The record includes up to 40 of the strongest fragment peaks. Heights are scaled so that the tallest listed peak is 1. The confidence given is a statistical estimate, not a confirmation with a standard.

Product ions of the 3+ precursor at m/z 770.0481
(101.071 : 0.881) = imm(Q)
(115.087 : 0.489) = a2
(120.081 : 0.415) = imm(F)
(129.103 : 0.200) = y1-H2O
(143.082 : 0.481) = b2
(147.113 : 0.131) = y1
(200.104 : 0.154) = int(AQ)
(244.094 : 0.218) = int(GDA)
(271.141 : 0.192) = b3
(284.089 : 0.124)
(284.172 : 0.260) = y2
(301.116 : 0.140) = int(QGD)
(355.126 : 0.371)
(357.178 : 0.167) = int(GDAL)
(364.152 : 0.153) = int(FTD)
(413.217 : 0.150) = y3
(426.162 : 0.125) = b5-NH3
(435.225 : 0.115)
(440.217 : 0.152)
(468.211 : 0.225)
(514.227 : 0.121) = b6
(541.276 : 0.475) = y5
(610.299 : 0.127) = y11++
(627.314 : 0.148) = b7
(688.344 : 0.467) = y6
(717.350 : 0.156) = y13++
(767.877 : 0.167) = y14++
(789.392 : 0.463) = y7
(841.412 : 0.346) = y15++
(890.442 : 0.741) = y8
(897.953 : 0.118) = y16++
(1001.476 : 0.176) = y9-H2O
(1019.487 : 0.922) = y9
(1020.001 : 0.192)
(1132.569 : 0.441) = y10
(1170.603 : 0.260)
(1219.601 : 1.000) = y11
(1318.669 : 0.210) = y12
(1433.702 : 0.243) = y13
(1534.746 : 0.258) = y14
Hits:
* AAQGDALFTDVSLETTFGAEHK	secure
Modified residues: none
Calculated monoisotopic mass: 2307.1019 Da
Matched intensity: 88%
Cleavages seen: 17 of 21
Source protein: Glutamate synthase domain-containing protein (DVU_0671, Q72EA7)
Organism: Nitratidesulfovibrio vulgaris
Precursor neutral mass: 2307.122 Da
Residues whose order the peaks leave open: G4-A6, G18-A19

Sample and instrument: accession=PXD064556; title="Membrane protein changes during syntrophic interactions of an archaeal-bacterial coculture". Species listed for the study: Nitratidesulfovibrio vulgaris str. Hildenborough and Methanococcus maripaludis S2. The protease used was trypsin. Data were collected with HCD fragmentation on Orbitrap Exploris 480.